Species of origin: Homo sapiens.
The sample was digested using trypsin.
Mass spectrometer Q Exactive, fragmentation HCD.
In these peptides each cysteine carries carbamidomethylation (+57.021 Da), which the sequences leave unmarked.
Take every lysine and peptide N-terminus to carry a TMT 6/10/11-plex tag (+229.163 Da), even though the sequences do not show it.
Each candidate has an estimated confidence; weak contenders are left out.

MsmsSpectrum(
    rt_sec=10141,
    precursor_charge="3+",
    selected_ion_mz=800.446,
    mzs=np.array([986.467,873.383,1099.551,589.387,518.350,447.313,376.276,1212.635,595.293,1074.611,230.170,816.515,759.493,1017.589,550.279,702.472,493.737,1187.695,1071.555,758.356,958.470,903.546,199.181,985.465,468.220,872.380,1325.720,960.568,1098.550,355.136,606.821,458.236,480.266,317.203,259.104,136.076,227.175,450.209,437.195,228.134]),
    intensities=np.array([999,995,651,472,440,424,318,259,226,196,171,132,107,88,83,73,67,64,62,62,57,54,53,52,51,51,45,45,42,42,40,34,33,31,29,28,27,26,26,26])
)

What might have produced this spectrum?
SYDYDLIIIGGGSGGLAAAK
Assignment confidence: 99%

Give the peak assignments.
136.076 [imm Y] | 199.181 [internal-LI-CO] | 227.175 [internal-LI] | 228.134 [internal-IGG] | 230.170 [intact tag] | 259.104 [internal-GGGS] | 317.203 [b1] | 376.276 [y1] | 447.313 [y2] | 480.266 [b2] | 518.350 [y3] | 589.387 [y4] | 595.293 [b3] | 702.472 [y5] | 758.356 [b4] | 759.493 [y6] | 816.515 [y7] | 873.383 [b5] | 903.546 [y8] | 958.470 [a6] | 960.568 [y9] | 986.467 [b6] | 1017.589 [y10] | 1071.555 [a7] | 1074.611 [y11] | 1099.551 [b7] | 1187.695 [y12] | 1212.635 [b8] | 1325.720 [b9]

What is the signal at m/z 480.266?
m/z 480.266 is due to b2, that is, the first 2 residues (SY), charge 1+.

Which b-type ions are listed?
b1, b2, b3, b4, b5, b6, b7, b8 and b9.

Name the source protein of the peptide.
Thioredoxin reductase 1, cytoplasmic (TXNRD1, Q16881), residues 160 to 179.

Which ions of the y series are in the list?
y1, y2, y3, y4, y5, y6, y7, y8, y9, y10, y11 and y12.